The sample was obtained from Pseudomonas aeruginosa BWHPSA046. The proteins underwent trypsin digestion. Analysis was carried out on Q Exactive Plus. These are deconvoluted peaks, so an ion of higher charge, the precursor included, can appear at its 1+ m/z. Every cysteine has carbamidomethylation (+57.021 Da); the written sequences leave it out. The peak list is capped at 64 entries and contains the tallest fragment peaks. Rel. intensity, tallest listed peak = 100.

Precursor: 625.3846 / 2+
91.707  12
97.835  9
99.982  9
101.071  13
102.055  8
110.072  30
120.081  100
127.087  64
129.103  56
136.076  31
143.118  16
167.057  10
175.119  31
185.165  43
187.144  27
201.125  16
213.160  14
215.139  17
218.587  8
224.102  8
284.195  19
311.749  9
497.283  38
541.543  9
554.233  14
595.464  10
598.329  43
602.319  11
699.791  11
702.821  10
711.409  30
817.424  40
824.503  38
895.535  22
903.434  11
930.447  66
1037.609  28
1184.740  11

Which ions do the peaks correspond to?
y1 +R at 175.119; y4 +PPQ at 497.283; y5 +T at 598.329; y6 +I at 711.409; y7 +L at 824.503; y8 +A at 895.535; y10 +AA at 1037.609; b2 +LV at 213.160; b3 +A at 284.195; a2 at 185.165; imm. Q at 101.071

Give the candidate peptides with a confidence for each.
LVAAALITPPQR - confident

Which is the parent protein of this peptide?
GNAT family N-acetyltransferase (GNQ48_19655, A0A232DJ23), residues 102 to 113 (not unique: other genes encoding it, 8).